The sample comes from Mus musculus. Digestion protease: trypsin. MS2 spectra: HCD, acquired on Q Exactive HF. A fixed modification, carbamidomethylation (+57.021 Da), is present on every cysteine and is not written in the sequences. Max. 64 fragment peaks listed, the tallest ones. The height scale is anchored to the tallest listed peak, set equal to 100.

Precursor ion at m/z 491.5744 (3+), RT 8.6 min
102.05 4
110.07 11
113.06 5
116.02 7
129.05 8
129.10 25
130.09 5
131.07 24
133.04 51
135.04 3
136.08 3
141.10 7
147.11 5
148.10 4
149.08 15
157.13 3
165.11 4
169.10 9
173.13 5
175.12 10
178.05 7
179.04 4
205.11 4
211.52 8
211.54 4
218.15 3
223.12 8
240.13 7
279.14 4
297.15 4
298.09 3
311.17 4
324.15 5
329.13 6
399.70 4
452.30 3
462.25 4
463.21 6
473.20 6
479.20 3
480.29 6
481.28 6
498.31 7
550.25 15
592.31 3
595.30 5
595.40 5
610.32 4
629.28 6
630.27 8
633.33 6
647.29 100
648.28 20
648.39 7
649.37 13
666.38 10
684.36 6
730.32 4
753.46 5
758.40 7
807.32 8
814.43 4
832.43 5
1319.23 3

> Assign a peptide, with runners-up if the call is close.
QKGLAPACPSCQR
Probability: 99%
Could also be: none in contention

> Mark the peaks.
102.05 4 unknown
110.07 11 unknown
113.06 5 unknown
116.02 7 unknown
129.05 8 unknown
129.10 25 unknown
130.09 5 unknown
131.07 24 unknown
133.04 51 C(cam) immonium
135.04 3 unknown
136.08 3 unknown
141.10 7 internal AP-CO
147.11 5 unknown
148.10 4 unknown
149.08 15 b3-NH3^2
157.13 3 unknown
165.11 4 unknown
169.10 9 internal AP
173.13 5 unknown
175.12 10 y1
178.05 7 unknown
179.04 4 unknown
205.11 4 unknown
211.52 8 unknown
211.54 4 unknown
218.15 3 unknown
223.12 8 unknown
240.13 7 b2-NH3
279.14 4 unknown
297.15 4 b3-NH3
298.09 3 unknown
311.17 4 unknown
324.15 5 y5^2
329.13 6 internal PAC
399.70 4 unknown
452.30 3 unknown
462.25 4 b9^2
463.21 6 y3
473.20 6 unknown
479.20 3 y8-H2O^2
480.29 6 b5-H2O
481.28 6 b5-NH3
498.31 7 b5
550.25 15 y4
592.31 3 unknown
595.30 5 unknown
595.40 5 unknown
610.32 4 unknown
629.28 6 y5-H2O
630.27 8 y5-NH3
633.33 6 unknown
647.29 100 y5
648.28 20 unknown
648.39 7 unknown
649.37 13 b7-NH3
666.38 10 b7
684.36 6 unknown
730.32 4 unknown
753.46 5 unknown
758.40 7 unknown
807.32 8 y6
814.43 4 unknown
832.43 5 unknown
1319.23 3 unknown

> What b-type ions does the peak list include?
b5, b7 and b9.

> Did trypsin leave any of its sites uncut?
Yes: after K2 (1 in all).

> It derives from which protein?
Testis-specific serine kinase substrate (Tsks, O54887), residues 474 to 486.